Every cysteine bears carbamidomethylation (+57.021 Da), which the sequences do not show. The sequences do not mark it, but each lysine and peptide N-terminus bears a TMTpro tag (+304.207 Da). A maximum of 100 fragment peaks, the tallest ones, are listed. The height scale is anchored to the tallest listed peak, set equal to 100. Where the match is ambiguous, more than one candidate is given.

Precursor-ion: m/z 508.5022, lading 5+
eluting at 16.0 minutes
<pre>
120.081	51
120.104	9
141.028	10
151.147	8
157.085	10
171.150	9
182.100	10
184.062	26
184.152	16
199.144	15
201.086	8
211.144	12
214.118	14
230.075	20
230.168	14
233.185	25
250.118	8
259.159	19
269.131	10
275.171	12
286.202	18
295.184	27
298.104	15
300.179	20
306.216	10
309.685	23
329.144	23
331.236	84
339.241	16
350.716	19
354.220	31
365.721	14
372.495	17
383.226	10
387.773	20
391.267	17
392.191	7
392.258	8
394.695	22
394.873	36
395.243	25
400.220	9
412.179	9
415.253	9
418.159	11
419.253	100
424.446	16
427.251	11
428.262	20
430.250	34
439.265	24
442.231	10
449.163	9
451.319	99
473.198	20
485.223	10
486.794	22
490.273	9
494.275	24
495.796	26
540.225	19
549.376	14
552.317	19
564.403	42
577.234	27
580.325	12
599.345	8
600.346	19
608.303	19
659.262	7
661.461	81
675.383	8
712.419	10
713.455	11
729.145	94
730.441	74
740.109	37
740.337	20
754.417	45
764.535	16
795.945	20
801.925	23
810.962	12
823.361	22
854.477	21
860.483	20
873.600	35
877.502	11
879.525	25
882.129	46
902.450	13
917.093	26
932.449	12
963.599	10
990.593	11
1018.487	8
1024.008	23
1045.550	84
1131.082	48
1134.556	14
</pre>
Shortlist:
* NPTLFIFAENDVVIPLK [99%]
Modifications: only the fixed ones
Chemical formula: C108[13C]14H194N22[15N]4O31
Theoretical neutral mass: 2537.4754 Da
Error: -0.3 ppm
Intensity explained: 30%
Backbone bonds with an ion: 9 of 16
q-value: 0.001
Observed mass: 2537.475 Da
Fragment matches: {"120.081": "imm. F", "329.144": "int(NDV)", "331.236": "y3++", "387.773": "y4++", "391.267": "a1+", "419.253": "b1+", "427.251": "int(DVVI)", "451.319": "y1+", "564.403": "y2+", "599.345": "b3-H2O+", "661.461": "y3+", "712.419": "b4-H2O+", "730.441": "b4+", "860.483": "b5-NH3+", "873.600": "y5+", "877.502": "b5+", "990.593": "b6+"}

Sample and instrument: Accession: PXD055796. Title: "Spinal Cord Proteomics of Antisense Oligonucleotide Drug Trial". Taxonomy: Homo sapiens. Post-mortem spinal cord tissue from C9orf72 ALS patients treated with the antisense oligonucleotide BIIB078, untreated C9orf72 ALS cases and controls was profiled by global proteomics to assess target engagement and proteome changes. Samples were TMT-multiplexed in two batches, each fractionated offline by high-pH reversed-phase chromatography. Enzyme: trypsin. Fragment spectra were generated by HCD and measured on Orbitrap Astral.